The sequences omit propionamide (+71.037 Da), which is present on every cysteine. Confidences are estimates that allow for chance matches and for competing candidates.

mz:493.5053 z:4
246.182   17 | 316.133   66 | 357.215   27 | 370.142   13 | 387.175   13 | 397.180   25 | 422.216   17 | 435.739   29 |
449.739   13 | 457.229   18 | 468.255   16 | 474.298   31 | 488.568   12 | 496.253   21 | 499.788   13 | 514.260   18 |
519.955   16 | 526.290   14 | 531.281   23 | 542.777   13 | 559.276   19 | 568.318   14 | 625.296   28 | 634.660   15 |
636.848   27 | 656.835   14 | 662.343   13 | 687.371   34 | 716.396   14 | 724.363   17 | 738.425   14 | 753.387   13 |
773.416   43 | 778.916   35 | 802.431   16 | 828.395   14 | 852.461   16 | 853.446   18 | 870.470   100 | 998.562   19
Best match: CGSLGN(-17.03)IHHKPGGGQVEVK - very low
Measured neutral mass: 1969.992 Da
Identified fragments: {"y2": 246.182, "y3-H2O": 357.215, "y9++": 435.739, "y4": 474.298, "int PGGGQV": 496.253, "y10++": 499.788, "y11++": 568.318, "y12++": 636.848, "y7": 716.396, "y8": 773.416, "y9-H2O": 852.461, "y9-NH3": 853.446, "y9": 870.470, "y10": 998.562}

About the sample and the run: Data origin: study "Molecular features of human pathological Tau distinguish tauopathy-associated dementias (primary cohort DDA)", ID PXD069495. Biological source: Homo sapiens. Sample details: material: cerebral cortex; clinical group: chronic traumatic encephalopathy; extract: sarkosyl-insoluble fraction. The digestion used trypsin. Spectra were acquired on timsTOF Pro.